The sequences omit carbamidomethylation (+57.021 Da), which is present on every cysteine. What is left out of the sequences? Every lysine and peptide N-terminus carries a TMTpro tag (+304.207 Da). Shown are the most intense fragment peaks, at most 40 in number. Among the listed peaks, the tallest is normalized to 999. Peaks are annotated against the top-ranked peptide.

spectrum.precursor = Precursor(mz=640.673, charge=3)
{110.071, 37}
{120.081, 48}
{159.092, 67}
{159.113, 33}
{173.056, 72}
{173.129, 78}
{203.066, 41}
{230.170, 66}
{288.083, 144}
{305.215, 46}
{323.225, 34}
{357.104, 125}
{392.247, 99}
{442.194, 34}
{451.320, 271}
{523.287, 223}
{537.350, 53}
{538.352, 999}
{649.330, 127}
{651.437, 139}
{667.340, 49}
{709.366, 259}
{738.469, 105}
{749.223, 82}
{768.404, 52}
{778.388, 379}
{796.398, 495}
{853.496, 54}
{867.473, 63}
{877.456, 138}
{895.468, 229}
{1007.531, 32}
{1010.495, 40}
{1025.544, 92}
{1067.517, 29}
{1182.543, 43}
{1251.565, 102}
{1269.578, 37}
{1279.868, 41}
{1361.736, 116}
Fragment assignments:
451.320  y1
538.352  y2
651.437  y3
738.469  y4
853.496  y5
1025.544  y7
392.247  b1
523.287  b2
709.366  b3
796.398  b4
895.468  b5
1010.495  b6
1067.517  b7
1182.543  b8
1269.578  b9
1007.531  y7-H2O
778.388  b4-H2O
877.456  b5-H2O
1251.565  b9-H2O
768.404  a4
867.473  a5
173.056  int. N(+0.98)G
203.066  int. DS
288.083  int. N(+0.98)GD
159.092  imm. W
305.215  tag ion
Proposed peptides:
1. SMWSVN(+0.98)GDSISK, almost certain
Modified residues: deamidation on N6
Elemental formula: C71[13C]14H136N16[15N]4O27S
Theoretical neutral mass: 1918.9956 Da
Explained intensity: 82%
Bonds covered: 11 of 11
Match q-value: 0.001
From protein: Synaptojanin-1 (Synj1, Q62910)
Location: 427-438
Species: Rattus norvegicus
Measured neutral mass: 1918.997 Da
Residues whose order the peaks leave open: none

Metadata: The sample under study is from Rattus norvegicus. Conditions of this sample: material: hippocampus; time: young adult (8 weeks old at start); tmt mix: ethanol gavage and water gavage rats; fraction: 4. The peptides come from proteins digested with trypsin. The peptides were measured on Q Exactive HF.